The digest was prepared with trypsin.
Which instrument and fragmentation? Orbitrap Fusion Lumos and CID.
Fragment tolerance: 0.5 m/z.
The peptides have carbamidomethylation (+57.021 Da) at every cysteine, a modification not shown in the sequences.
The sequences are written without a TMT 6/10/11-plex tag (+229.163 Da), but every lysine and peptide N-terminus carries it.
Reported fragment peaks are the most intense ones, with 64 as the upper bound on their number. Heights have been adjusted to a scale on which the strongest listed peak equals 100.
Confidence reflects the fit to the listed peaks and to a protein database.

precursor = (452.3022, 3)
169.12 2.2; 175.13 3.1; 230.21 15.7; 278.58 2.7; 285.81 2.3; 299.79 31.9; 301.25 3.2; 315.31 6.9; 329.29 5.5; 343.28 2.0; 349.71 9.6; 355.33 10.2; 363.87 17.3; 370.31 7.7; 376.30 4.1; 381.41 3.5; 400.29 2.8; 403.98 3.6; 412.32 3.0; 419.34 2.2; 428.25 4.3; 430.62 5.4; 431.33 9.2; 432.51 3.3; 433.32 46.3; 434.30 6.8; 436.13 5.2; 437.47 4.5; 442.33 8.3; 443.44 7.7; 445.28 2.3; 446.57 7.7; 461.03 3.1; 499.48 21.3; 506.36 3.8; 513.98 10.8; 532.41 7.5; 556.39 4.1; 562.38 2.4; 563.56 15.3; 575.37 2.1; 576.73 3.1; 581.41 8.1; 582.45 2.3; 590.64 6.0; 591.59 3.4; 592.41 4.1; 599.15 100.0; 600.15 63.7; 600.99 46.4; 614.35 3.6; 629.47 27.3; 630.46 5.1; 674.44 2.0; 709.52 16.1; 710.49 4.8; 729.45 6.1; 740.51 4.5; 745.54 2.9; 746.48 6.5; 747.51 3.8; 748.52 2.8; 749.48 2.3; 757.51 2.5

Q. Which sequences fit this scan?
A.
- VLRQPVGK	0.99

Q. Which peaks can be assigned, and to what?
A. y1+ +K = 376.30, y2+ +G = 433.32, y3+ +V = 532.41, y4+ +P = 629.47, y5+ +Q = 757.51, y7++ +LR = 513.98, b1+ +V = 329.29, b2+ +L = 442.33, b3++ +R = 299.79, b4++ +Q = 363.87, b3-NH3+ = 581.41, b4-NH3+ = 709.52, a1+ = 301.25, y2+ iso1 = 434.30, b3-NH3+ iso1 = 582.45, y4+ iso1 = 630.46, b4-NH3+ iso1 = 710.49

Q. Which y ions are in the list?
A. y1, y2, y3, y4, y5 and y7.